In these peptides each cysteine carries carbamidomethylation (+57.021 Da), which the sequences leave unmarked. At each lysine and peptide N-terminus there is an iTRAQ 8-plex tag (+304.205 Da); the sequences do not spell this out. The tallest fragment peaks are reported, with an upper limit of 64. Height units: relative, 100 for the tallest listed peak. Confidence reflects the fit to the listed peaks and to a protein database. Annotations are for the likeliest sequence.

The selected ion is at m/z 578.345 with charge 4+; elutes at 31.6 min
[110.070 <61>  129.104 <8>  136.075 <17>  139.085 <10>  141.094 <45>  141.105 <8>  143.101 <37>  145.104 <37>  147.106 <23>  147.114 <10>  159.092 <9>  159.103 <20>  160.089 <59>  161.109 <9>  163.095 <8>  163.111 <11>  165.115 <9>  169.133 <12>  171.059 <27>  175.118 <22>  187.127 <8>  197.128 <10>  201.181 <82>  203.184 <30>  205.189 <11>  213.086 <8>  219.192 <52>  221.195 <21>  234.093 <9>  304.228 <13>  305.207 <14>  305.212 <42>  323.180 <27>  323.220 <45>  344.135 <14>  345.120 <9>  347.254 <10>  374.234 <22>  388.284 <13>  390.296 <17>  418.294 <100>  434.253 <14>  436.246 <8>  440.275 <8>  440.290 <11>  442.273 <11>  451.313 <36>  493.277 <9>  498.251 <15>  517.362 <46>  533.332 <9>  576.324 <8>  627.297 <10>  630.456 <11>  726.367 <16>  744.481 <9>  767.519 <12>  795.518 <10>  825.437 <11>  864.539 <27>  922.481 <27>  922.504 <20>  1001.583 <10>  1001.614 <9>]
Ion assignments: 110.070 imm. H; 159.092 imm. W; 175.118 y1; 305.212 tag ion; 390.296 a1; 418.294 b1; 498.251 y3; 517.362 b2; 627.297 y4; 630.456 b3; 726.367 y5; 744.481 b4; 825.437 y6; 922.481 y7
Match: IVLNPDKPVVEWHR
Confidence in the match: 0.99
Modifications: only the fixed ones; Chemical formula: C93[13C]14H172N28[15N]2O26; Matched intensity: 29%; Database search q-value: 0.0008; Protein: ADP-dependent glucokinase (Adpgk, Q8VDL4); Residues: 444-457; Taxon: Mus musculus; Neutral mass: 2309.351 Da

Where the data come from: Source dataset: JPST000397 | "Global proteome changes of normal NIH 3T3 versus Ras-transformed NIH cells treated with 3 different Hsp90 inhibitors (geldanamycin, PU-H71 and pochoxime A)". Sample source (organism): Mus musculus. Experimental condition: material: cultured fibroblast cells; time: 24 h treatment; medium: DMEM with 10% fetal bovine serum; mixed in run: normal NIH-3T3 and Ras-transformed NIH-3T3 cells treated with vehicle (DMSO), geldanamycin, PU-H71 or pochoxime A. Protease for the digest: trypsin. Analysis was carried out on TripleTOF 5600.